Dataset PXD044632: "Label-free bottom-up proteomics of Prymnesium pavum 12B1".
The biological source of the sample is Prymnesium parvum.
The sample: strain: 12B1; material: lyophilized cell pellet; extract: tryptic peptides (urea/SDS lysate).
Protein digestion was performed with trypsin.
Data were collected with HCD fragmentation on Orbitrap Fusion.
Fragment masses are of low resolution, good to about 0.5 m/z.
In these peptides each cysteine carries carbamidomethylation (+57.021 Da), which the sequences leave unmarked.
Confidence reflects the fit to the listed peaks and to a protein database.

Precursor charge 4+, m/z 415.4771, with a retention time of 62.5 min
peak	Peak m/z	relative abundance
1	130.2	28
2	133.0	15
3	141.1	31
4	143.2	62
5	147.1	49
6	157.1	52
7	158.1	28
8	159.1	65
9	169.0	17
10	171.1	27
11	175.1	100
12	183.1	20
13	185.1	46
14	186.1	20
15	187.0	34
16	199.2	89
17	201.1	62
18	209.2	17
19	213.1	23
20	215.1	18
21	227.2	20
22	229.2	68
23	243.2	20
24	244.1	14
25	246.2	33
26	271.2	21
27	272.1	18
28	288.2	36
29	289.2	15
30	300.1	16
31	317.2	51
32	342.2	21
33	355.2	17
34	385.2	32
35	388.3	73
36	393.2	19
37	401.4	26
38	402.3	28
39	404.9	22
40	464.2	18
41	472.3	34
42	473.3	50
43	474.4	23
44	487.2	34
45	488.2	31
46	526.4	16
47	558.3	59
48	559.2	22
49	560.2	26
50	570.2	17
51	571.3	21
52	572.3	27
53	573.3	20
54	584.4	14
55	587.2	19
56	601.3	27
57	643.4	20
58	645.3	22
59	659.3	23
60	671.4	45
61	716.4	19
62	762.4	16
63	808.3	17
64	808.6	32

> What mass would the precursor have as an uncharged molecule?
1657.879 Da = 4 × (m/z − 1.00728).

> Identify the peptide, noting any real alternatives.
LLDAETAHHLAVAAAR
P(correct): 99%

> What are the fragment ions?
  175.1 y1
  246.2 y2
  317.2 y3
  159.1 y3^2
  388.3 y4
  487.2 y5
  558.3 y6
  671.4 y7
  404.9 y8^2
  473.3 y9^2
  659.3 y13^2
  227.2 b2
  342.2 b3
  643.4 b6
  157.1 y1-H2O
  209.2 b2-H2O
  199.2 a2